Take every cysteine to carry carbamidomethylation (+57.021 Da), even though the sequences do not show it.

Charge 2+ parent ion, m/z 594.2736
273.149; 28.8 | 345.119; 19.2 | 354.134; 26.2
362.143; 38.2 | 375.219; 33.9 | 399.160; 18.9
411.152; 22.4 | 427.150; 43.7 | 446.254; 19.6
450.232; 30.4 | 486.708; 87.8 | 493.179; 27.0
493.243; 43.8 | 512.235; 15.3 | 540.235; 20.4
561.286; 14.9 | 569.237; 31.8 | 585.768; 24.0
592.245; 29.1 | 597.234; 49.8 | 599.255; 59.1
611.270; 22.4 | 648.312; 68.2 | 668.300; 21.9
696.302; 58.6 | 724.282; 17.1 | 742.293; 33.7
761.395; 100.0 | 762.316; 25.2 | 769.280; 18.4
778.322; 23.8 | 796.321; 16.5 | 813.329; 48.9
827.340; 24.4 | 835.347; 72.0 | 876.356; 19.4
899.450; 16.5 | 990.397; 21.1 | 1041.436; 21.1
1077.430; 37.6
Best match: SDSHLSDALN[Deamidated]K, probability 98%
Modifications: deamidation on N10 | Formula: C48H78N14O21 | Mass error: -11.7 ppm | Cleavages seen: 7 of 10 | Observed mass: 1186.533 Da | Order taken from the database: S1-D2, S3-H4, L9-N10
Fragment ions: 375.219 is y3 | 399.160 is a4 | 427.150 is b4 | 446.254 is y4 | 493.243 is y9^2 | 540.235 is b5 | 561.286 is y5 | 648.312 is y6 | 724.282 is b7-H2O | 742.293 is b7 | 761.395 is y7 | 813.329 is b8 | 1041.436 is b10

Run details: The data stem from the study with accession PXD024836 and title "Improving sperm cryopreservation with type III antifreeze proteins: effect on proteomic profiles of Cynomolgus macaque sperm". Sample details: organism: Macaca fascicularis; material: sperm. Protease for the digest: trypsin. The mass spectrometer used for acquisition was timsTOF Pro.